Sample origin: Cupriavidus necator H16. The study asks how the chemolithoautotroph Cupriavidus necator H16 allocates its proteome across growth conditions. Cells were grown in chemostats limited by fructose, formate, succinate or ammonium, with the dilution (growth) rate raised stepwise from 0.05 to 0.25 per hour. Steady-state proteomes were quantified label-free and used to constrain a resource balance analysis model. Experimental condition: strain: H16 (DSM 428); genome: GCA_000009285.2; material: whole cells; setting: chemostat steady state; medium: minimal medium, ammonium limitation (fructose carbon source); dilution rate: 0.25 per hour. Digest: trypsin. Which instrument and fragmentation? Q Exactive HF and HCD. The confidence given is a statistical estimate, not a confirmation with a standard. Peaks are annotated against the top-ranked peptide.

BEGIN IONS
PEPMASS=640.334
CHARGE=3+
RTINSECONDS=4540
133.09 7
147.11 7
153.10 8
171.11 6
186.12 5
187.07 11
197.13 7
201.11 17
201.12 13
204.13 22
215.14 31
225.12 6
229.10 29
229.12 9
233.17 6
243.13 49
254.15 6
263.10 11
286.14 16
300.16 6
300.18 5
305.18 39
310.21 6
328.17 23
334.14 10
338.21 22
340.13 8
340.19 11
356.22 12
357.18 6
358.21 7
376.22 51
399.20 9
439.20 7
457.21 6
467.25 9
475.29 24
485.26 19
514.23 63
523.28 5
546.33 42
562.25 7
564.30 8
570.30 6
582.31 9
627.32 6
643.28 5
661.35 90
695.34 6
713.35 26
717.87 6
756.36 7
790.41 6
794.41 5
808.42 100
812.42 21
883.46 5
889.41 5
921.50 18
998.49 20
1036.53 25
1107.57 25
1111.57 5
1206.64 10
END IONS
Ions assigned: 147.11 [y1 +K] | 204.13 [y2 +G] | 305.18 [y3 +T] | 376.22 [y4 +A] | 475.29 [y5 +V] | 546.33 [y6 +A] | 661.35 [y7 +D] | 808.42 [y8 +F] | 921.50 [y9 +L] | 1036.53 [y10 +D] | 1107.57 [y11 +A] | 1206.64 [y12 +V] | 717.87 [y14^2+ +PM] | 243.13 [b2 +EL] | 356.22 [b3 +L] | 485.26 [b4 +E] | 582.31 [b5 +P] | 713.35 [b6 +M] | 812.42 [b7 +V] | 883.46 [b8 +A] | 998.49 [b9 +D] | 1111.57 [b10 +L] | 186.12 [y2-H2O] | 358.21 [y4-H2O] | 790.41 [y8-H2O] | 225.12 [b2-H2O] | 338.21 [b3-H2O] | 467.25 [b4-H2O] | 564.30 [b5-H2O] | 695.34 [b6-H2O] | 794.41 [b7-H2O] | 215.14 [a2] | 171.11 [int VA] | 187.07 [int AD] | 201.11 [int PM-CO] | 201.12 [int DL-CO] | 229.10 [int PM] | 229.12 [int DL] | 263.10 [int FD] | 286.14 [int VAD] | 300.16 [int ADL] | 328.17 [int PMV] | 334.14 [int FDA] | 340.19 [int LEP] | 357.18 [int DAVA] | 399.20 [int PMVA] | 457.21 [int EPMV] | 514.23 [int PMVAD] | 627.32 [int PMVADL]
Possible peptides:
#1 ELLEPMVADLFDAVATGK	99%
Modifications: none | Explained intensity: 91% | Cleavages seen: 16 of 17 | Observed mass: 1917.980 Da | Order not shown by the fragments: E1-L2